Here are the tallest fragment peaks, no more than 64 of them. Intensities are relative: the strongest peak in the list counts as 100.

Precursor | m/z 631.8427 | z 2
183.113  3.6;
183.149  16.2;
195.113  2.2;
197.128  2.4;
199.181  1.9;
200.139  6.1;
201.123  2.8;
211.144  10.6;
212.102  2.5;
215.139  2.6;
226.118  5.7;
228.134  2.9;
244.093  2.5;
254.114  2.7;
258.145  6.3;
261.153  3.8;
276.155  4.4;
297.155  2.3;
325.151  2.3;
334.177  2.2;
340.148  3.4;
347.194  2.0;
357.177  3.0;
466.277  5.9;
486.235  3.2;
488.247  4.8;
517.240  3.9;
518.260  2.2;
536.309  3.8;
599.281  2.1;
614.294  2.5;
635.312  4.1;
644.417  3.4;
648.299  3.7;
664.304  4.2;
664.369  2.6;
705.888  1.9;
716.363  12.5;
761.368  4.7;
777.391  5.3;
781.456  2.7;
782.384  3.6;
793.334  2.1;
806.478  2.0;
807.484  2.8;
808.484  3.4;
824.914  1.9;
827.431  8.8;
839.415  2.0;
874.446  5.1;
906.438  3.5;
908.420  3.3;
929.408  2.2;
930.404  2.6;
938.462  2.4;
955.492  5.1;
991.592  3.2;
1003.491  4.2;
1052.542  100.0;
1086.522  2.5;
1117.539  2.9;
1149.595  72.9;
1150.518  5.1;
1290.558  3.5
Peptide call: LPPQYQFLEK (99%)
PTMs: none | Molecular formula: C61H91N13O16 | Calculated mass: 1261.6707 Da | Error: +0.1 ppm | Explained intensity: 64% | From protein: Uncharacterized protein YPR148C (YPR148C, Q06523) | Organism: Saccharomyces cerevisiae | Measured neutral mass: 1261.671 Da
Ions assigned:
mz,ion
276.155,y2
536.309,y4
664.369,y5
827.431,y6
955.492,y7
1052.542,y8
1149.595,y9
211.144,b2
874.446,b7
258.145,y2-H2O
938.462,y7-NH3
518.260,y8-NH3^2
183.149,a2
195.113,internal PP
226.118,internal PQ
486.235,internal PPQY
517.240,internal PQYQ
614.294,internal PPQYQ
777.391,internal PQYQFL

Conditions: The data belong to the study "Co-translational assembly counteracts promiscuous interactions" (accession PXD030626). The sample was taken from Saccharomyces cerevisiae. The sample: material: affinity pull-down eluate. The proteins were cleaved with trypsin. Spectrometer: Orbitrap Fusion Lumos. Where isotope peaks gave a fragment's charge, it was converted to its singly charged m/z.